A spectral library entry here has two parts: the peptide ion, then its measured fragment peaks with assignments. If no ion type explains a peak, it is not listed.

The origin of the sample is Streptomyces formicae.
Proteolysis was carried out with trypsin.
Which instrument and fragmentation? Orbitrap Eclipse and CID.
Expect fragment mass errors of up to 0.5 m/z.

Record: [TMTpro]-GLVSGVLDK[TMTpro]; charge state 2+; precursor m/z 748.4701
362.24 : 12 [b1]
451.35 : 84 [y1]
452.32 : 7 [y1 13C]
475.30 : 28 [b2]
546.27 : 8 [a3]
566.31 : 30 [y2]
574.46 : 60 [b3]
661.36 : 15 [b4]
662.32 : 6 [b4 13C]
679.42 : 31 [y3]
718.40 : 10 [b5]
739.48 : 32 [precursor-H2O++]
778.52 : 7 [y4]
817.58 : 42 [b6]
835.56 : 33 [y5]
836.56 : 7 [y5 13C]
922.58 : 69 [y6]
930.66 : 25 [b7]
1021.66 : 31 [y7]
1045.65 : 100 [b8]
1046.61 : 15 [b8 13C]
1134.75 : 7 [y8]
Assignment confidence: 99%